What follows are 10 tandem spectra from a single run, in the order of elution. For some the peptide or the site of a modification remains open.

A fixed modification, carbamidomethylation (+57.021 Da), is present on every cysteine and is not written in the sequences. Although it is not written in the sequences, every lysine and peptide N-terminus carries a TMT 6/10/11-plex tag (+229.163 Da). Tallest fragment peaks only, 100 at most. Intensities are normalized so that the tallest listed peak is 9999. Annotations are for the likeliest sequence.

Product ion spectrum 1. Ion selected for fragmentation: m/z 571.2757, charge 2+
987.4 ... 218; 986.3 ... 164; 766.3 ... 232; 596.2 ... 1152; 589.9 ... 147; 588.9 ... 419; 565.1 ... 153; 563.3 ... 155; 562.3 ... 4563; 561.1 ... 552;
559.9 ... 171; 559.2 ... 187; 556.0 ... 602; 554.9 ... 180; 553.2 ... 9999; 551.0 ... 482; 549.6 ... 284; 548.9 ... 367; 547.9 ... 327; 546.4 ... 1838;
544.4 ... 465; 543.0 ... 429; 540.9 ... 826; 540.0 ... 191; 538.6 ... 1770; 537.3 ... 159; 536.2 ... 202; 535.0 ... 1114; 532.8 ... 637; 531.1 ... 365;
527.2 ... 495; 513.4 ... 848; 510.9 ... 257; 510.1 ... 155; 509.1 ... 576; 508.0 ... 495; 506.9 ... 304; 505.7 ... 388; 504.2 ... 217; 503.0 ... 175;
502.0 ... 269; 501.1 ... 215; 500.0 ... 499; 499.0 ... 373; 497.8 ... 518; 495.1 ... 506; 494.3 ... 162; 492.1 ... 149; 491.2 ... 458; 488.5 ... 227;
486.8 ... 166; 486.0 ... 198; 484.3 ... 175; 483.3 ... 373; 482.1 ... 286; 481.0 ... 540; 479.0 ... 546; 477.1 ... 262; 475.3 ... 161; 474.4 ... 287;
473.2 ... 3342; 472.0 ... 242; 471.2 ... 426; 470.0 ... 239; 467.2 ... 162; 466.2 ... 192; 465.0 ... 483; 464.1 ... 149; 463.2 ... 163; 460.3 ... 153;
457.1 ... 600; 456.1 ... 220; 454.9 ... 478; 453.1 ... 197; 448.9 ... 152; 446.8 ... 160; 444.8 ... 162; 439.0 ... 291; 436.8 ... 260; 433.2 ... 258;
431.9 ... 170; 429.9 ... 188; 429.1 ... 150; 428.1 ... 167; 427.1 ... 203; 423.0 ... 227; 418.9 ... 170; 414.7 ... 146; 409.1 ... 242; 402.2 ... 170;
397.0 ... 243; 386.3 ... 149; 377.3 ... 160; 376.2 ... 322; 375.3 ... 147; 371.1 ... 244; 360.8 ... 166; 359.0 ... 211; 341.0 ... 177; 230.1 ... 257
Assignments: -
Potential peptides: no peptide assigned
Observed mass: 1140.537 Da

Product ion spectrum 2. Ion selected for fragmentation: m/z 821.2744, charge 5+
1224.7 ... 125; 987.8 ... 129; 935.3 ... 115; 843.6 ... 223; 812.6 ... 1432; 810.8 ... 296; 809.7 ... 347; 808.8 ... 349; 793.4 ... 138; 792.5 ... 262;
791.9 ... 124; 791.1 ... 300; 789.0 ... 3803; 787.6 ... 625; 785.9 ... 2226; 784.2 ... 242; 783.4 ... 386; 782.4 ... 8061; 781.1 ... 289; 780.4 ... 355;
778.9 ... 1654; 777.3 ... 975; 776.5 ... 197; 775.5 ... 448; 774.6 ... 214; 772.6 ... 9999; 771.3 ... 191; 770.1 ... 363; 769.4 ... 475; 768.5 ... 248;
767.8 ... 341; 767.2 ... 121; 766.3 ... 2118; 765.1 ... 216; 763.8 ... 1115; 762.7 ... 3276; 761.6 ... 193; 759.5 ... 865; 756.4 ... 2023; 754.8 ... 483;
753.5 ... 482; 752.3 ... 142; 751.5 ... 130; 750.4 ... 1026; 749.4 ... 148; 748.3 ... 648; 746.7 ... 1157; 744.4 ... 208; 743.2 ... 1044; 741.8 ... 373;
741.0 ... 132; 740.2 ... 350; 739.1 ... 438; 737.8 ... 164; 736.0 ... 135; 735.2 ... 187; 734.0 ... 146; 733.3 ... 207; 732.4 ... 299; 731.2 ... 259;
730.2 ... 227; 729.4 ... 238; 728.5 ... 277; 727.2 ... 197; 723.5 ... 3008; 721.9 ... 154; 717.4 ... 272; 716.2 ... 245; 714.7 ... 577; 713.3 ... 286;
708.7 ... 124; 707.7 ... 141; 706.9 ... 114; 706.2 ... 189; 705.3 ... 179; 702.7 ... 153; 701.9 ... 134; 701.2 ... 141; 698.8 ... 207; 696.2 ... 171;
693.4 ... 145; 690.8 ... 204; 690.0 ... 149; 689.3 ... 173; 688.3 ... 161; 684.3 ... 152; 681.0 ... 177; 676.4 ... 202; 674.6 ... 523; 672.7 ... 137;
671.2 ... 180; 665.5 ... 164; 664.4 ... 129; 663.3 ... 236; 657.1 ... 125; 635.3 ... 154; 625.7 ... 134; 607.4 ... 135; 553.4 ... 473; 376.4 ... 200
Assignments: -
Potential peptides: no reliable match
Observed mass: 4101.336 Da

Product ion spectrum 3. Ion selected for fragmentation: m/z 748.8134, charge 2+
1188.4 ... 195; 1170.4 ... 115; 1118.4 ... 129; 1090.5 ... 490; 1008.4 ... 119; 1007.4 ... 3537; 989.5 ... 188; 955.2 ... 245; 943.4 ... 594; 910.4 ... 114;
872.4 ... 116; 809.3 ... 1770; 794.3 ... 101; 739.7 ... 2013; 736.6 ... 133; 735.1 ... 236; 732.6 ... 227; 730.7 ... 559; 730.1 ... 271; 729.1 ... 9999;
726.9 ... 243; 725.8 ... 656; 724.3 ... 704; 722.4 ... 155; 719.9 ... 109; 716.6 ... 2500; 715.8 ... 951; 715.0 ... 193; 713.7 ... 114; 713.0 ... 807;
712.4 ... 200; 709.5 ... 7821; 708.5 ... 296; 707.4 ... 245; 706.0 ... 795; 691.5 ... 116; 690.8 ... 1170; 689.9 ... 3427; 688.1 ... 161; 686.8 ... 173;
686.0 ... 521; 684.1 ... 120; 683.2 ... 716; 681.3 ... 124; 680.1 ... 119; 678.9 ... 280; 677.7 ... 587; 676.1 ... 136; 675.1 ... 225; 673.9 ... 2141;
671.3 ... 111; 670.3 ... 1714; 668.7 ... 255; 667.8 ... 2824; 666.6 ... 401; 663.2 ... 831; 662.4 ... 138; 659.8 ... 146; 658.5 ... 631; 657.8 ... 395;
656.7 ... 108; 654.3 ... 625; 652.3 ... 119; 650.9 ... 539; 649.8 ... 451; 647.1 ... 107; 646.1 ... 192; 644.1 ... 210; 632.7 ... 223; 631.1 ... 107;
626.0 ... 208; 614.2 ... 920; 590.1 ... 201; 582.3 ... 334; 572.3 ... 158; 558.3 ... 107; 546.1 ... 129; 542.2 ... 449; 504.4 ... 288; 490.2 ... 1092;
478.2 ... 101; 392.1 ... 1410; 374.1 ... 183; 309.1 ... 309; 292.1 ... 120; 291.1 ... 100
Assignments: -
Potential peptides: unknown
Observed mass: 1495.612 Da

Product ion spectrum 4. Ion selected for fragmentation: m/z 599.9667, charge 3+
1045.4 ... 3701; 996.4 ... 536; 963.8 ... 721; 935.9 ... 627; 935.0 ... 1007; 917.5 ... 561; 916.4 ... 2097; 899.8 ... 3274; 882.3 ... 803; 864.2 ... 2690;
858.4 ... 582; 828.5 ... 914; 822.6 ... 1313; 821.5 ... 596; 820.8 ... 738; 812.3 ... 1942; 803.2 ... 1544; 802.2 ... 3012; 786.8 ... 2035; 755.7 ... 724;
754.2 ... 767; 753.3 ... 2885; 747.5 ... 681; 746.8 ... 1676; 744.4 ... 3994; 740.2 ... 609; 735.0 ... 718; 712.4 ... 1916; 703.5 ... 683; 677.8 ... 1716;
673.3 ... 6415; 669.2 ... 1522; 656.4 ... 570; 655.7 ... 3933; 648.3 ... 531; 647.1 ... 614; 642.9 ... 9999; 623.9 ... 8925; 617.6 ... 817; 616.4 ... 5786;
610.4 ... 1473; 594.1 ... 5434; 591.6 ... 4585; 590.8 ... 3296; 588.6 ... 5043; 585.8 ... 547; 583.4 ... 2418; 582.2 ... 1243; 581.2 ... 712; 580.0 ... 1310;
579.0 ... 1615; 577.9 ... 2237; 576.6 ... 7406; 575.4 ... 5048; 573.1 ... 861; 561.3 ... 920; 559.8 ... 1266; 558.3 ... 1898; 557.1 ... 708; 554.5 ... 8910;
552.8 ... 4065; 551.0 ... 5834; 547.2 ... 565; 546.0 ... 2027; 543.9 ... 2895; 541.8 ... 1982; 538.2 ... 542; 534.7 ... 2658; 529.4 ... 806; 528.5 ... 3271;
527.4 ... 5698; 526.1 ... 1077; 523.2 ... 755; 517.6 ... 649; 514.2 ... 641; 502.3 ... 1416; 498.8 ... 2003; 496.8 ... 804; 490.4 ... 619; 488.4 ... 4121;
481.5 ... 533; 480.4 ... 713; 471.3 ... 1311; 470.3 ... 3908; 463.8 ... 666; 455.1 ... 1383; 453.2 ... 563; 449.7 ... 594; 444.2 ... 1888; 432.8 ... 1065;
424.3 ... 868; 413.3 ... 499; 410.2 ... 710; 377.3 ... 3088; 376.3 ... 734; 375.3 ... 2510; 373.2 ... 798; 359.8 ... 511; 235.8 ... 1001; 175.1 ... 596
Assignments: b4 (673.3) | y5 (616.4) | parent-H2O+++ (594.1) | b8++ (591.6) | y4 (488.4) | b9++ (655.7) | b7 (1045.4) | y6++ (377.3) | b5 (802.2) | y6 (753.3) | y3 (375.3) | b6 (916.4) | y8++ (498.8) | b12++ (812.3) | b10++ (712.4) | b3 (558.3) | b2 (444.2) | y11++ (677.8) | b11-H2O++ (746.8) | b5 13C (803.2) | y5 13C (617.6) | y7 (882.3) | y6 13C (754.2) | b7++ (523.2) | y3 13C (376.3) | b11++ (755.7) | y1 (175.1) | b6 13C (917.5) | y8 (996.4)
Potential peptides:
1. VDNDENEHQLSLR (confidence 0.99)
Error: -4.1 ppm
Taxon: Homo sapiens
Observed mass: 1796.878 Da

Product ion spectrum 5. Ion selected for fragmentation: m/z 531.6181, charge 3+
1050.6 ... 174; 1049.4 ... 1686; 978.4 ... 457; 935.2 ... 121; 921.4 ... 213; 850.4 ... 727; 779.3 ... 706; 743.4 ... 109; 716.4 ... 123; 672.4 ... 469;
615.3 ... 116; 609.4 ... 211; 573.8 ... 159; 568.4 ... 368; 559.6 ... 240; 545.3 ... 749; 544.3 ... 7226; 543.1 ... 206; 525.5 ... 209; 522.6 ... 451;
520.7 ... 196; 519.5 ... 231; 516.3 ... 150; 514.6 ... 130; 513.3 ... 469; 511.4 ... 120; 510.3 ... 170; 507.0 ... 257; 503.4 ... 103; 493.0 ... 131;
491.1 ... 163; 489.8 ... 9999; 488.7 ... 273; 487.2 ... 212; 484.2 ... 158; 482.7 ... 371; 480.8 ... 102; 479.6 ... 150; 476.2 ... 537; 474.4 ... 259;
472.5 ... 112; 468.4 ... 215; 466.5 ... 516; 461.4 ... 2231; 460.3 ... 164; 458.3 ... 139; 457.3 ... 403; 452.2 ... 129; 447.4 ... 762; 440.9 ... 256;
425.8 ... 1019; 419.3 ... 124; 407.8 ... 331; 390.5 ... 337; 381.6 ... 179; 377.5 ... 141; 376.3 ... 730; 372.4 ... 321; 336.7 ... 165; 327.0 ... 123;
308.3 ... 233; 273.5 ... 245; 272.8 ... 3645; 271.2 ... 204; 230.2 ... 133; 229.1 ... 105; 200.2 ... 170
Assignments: y7++ (489.8) | y3 (544.3) | y3++ (272.8) | b6++ (461.4) | b7 (1049.4) | y2 (447.4) | y3 13C (545.3) | y1 (376.3) | y4 (672.4) | b6 (921.4) | b9++ (609.4) | b7 13C (1050.6) | y1 13C (377.5)
Potential peptides:
1. DDRASM[Oxidation]QPAK (confidence 0.85)
2. something else (confidence 0.15)
Error: -4.3 ppm
Taxon: Homo sapiens
Observed mass: 1591.832 Da

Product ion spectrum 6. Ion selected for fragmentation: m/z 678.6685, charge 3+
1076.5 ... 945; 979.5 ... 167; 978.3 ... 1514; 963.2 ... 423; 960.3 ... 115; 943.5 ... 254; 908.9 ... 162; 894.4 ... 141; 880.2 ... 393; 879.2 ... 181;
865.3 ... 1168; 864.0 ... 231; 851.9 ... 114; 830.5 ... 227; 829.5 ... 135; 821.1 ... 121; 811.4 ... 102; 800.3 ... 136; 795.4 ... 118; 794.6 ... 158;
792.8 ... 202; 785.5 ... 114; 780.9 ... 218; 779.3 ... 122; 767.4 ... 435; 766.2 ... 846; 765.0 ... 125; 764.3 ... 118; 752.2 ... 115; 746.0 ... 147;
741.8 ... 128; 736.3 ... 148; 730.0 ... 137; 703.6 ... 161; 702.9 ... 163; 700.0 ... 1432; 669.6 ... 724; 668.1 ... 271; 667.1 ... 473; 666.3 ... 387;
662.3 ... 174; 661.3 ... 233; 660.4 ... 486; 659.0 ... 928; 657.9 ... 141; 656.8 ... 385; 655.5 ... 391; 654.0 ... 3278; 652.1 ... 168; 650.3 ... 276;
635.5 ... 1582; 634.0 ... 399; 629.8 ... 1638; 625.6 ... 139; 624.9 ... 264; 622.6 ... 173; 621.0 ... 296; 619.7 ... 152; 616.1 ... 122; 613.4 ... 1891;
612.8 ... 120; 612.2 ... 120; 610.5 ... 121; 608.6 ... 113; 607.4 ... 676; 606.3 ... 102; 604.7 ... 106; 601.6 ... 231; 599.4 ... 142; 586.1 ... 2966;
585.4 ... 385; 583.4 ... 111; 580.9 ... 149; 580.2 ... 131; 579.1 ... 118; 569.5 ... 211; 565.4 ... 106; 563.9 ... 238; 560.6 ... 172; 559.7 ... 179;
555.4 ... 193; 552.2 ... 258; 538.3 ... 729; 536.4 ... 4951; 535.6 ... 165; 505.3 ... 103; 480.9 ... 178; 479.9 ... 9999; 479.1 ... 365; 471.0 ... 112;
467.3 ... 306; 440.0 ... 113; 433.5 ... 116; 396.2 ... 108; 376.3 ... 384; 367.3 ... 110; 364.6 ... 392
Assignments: -
Potential peptides: not identified
Observed mass: 2032.984 Da

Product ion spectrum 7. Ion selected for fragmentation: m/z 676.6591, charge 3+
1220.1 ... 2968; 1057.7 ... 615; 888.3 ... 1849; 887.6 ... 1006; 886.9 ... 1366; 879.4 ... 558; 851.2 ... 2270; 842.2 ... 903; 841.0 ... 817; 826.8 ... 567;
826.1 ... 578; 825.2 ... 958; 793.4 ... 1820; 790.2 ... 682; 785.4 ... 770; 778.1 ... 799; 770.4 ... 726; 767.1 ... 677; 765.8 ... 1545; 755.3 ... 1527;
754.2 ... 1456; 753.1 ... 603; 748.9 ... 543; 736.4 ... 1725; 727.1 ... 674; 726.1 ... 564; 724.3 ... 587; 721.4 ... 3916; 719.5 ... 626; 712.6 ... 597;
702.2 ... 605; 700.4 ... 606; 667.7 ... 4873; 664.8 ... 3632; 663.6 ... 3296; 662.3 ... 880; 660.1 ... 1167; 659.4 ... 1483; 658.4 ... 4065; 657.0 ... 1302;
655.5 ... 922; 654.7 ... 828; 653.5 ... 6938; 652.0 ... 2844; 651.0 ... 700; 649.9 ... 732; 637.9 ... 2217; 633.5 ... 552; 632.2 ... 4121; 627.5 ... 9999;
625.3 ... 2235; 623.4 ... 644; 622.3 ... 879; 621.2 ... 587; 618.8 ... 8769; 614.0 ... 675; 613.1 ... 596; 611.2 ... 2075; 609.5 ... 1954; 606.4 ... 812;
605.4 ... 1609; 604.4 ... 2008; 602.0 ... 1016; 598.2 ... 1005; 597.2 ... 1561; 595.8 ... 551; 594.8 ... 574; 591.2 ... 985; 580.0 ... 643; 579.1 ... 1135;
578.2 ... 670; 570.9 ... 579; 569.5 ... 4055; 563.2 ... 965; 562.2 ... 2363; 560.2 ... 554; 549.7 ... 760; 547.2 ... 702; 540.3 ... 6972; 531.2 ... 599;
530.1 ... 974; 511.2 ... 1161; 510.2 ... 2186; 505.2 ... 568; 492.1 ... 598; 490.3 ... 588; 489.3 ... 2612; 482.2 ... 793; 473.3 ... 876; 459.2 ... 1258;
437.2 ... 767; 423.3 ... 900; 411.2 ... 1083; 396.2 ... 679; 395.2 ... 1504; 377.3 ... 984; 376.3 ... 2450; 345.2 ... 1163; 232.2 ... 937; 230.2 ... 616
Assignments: -
Potential peptides: unassigned
Observed mass: 2026.955 Da

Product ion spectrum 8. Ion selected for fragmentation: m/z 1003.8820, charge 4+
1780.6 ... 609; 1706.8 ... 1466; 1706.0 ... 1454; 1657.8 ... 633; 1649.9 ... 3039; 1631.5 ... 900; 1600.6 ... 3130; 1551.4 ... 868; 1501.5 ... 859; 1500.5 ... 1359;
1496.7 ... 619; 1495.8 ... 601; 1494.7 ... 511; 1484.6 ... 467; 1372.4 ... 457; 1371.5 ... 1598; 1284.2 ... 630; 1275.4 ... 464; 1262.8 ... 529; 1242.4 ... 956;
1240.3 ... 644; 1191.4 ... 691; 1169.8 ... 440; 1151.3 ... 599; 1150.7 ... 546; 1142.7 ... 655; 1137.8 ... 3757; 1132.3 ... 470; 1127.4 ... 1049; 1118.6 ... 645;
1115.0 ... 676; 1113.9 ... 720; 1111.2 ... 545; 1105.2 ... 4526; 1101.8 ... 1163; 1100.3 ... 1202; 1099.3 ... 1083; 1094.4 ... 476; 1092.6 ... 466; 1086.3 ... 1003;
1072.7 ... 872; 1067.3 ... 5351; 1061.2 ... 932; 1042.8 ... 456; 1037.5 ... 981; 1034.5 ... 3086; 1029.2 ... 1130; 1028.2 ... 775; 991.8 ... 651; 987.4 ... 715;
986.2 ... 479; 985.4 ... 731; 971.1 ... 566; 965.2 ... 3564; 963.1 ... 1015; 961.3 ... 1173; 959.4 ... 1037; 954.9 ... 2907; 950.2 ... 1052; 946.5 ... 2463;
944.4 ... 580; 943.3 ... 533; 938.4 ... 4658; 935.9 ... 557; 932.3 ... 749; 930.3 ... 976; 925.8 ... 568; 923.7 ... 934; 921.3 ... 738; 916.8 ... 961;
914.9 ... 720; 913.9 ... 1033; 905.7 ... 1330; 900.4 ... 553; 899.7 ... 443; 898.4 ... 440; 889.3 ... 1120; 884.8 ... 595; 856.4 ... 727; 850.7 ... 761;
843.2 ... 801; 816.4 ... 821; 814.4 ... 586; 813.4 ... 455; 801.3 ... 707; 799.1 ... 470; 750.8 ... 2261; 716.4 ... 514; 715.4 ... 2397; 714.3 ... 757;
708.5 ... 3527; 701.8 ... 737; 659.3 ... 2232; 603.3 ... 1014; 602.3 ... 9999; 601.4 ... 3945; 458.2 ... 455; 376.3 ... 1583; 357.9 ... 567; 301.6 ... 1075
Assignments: -
Potential peptides: no reliable match
Observed mass: 4011.499 Da

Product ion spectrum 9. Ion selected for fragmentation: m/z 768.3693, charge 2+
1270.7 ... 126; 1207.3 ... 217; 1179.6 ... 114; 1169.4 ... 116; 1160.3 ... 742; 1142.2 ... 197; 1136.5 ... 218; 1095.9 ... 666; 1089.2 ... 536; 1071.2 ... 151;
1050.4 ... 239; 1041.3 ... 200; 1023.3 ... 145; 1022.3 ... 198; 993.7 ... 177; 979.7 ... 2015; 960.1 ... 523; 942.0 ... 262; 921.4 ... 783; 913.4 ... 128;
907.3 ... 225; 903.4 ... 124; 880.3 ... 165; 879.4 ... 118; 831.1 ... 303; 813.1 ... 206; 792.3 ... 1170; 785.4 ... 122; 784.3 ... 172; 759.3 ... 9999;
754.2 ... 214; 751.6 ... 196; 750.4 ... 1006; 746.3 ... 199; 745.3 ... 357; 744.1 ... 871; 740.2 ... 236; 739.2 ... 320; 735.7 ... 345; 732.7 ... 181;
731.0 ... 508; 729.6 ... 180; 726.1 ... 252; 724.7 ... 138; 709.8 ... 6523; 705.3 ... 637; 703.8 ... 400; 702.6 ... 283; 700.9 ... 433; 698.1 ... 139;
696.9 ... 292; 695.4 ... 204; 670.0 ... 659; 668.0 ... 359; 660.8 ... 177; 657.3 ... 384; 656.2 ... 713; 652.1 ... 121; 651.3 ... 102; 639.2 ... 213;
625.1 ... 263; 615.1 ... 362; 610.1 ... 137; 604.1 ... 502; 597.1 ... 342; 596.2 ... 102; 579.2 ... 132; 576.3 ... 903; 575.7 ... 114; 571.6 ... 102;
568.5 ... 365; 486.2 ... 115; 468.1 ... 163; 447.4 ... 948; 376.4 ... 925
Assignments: -
Potential peptides: none found
Observed mass: 1534.724 Da

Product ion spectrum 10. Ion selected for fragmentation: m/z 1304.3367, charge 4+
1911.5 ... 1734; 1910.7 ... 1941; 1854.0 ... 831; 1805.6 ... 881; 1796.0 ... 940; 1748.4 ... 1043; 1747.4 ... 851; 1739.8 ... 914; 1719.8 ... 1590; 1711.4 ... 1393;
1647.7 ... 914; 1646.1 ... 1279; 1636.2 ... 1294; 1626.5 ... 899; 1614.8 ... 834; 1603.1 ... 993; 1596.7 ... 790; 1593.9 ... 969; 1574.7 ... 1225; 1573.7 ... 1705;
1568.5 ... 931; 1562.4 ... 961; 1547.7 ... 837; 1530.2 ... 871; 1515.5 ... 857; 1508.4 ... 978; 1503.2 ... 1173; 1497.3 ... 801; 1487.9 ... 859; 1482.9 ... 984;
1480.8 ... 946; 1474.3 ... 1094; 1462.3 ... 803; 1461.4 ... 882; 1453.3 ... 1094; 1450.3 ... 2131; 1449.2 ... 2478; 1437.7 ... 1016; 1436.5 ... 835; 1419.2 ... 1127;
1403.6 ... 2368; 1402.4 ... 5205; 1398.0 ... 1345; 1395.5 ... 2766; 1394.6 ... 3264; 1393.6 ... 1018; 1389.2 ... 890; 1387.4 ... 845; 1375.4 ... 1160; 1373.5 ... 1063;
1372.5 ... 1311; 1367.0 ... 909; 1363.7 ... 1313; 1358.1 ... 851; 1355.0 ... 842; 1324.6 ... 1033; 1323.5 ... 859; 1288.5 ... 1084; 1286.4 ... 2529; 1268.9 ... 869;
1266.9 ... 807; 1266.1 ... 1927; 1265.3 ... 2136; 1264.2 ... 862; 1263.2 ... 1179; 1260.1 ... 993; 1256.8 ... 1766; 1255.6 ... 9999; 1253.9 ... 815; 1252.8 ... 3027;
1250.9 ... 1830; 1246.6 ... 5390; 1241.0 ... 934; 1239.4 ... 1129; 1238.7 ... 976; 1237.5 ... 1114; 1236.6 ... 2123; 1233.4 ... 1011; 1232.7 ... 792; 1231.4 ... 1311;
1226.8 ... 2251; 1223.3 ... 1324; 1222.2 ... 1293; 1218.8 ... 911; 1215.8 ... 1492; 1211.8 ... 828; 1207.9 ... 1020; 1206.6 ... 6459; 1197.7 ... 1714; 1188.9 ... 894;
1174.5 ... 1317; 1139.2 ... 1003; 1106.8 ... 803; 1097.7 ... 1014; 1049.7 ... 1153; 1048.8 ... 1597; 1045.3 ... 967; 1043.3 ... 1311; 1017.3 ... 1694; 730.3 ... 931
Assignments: -
Potential peptides: no confident match
Observed mass: 5213.318 Da

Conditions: Sample source (organism): Homo sapiens. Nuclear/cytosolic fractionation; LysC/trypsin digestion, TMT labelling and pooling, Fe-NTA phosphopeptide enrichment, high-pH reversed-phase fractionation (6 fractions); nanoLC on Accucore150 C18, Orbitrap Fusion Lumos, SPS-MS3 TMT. Recorded for this sample: strain: HEK293T; material: cells; extract: phosphopeptide enrichment (Fe-NTA); fraction: 3. The enzyme used for digestion was trypsin. Spectra from Orbitrap Fusion Lumos, fragmentation method CID. Expect fragment mass errors of up to 0.5 m/z.